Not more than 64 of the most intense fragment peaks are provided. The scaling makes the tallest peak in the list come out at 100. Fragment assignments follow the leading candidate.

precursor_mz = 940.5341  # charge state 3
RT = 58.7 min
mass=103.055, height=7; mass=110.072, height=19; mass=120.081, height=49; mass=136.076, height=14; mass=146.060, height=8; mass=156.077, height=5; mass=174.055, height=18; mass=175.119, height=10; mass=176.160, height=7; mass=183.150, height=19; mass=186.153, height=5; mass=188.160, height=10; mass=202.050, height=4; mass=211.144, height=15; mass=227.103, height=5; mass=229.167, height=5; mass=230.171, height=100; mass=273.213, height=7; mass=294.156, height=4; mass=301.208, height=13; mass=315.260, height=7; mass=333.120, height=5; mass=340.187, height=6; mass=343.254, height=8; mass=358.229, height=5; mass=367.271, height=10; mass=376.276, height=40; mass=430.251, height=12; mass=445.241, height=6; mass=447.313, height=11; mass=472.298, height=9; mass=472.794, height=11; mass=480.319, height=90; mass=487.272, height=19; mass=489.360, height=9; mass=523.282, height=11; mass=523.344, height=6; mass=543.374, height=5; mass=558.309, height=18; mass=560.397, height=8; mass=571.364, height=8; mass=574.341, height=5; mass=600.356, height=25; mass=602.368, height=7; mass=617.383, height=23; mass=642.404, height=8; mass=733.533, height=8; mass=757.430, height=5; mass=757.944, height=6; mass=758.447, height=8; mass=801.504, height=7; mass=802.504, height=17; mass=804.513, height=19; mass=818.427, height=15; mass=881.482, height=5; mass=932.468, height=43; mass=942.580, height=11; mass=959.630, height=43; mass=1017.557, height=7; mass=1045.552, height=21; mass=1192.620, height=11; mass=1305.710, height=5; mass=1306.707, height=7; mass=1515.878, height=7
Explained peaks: 376.276 y1, 733.533 y2, 367.271 y2^2, 959.630 y4, 480.319 y4^2, 757.944 y9^2, 301.208 b1, 430.251 b2, 487.272 b3, 600.356 b4, 818.427 b5, 932.468 b6, 1045.552 b7, 1192.620 b8, 1305.710 b9, 273.213 a1, 1017.557 a7, 183.150 LP-28 internal, 211.144 LP internal, 227.103 PE internal, 333.120 W[Dioxidation]N internal, 340.187 PLE internal, 120.081 immonium F, 230.171 intact tag, 758.447 y9^2+i, 1306.707 b9+i
Top hit: [TMT6plex]-AEGLW[Dioxidation]NLFLPLETDPEK[TMT6plex]K[TMT6plex]
Probability correct: 0.90
Modifications: a TMT 6/10/11-plex tag on the N-terminus, dioxidation on W5, a TMT 6/10/11-plex tag on K17 and a TMT 6/10/11-plex tag on K18
Formula: C122[13C]12H210N25[15N]3O37
Calculated mass: 2818.5725 Da
Mass error: +2.8 ppm
Intensity explained: 62%
Bonds covered: 12 of 17
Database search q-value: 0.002
Order not fixed by the main ion series: P10-D14, P15-E16

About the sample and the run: The sample originates from Mus musculus. The sample: strain: C57BL/6 background; material: tibialis anterior muscle; health: mixed: healthy and Duchenne muscular dystrophy models; time: 16 weeks of age; multiplexed genotypes: wild type, mdx, mdx52 (3 mice each); fraction: IEF fraction 46. Cleavage enzyme: trypsin. Peptides were fragmented with HCD and the spectra were recorded on Q Exactive.